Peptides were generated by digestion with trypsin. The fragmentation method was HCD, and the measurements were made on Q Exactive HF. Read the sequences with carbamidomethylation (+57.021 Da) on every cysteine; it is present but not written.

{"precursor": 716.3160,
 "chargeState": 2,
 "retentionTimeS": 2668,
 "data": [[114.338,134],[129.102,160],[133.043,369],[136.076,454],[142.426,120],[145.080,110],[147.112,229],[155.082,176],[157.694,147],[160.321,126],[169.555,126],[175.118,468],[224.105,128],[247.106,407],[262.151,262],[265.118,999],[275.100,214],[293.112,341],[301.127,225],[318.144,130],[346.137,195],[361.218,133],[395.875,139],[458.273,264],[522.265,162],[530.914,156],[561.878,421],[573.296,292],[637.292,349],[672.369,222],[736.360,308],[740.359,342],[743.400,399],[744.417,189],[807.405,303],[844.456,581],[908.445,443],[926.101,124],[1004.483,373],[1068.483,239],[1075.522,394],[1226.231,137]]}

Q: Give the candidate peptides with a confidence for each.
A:
* EYACTAVDM(ox)ISR (prob. 0.99)

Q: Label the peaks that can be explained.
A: 175.118 y(1), 262.151 y(2), 522.265 y(4), 637.292 y(5), 736.360 y(6), 807.405 y(7), 908.445 y(8), 1068.483 y(9), 293.112 b(2), 458.273 y(4)-CH4SO, 573.296 y(5)-CH4SO, 672.369 y(6)-CH4SO, 743.400 y(7)-CH4SO, 1004.483 y(9)-CH4SO, 275.100 b(2)-H2O, 346.137 b(3)-H2O, 265.118 a(2), 133.043 Imm-C(cam), 136.076 Imm-Y

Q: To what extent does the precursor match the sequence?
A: The theoretical m/z is 716.3158, which gives an error of +0.3 ppm.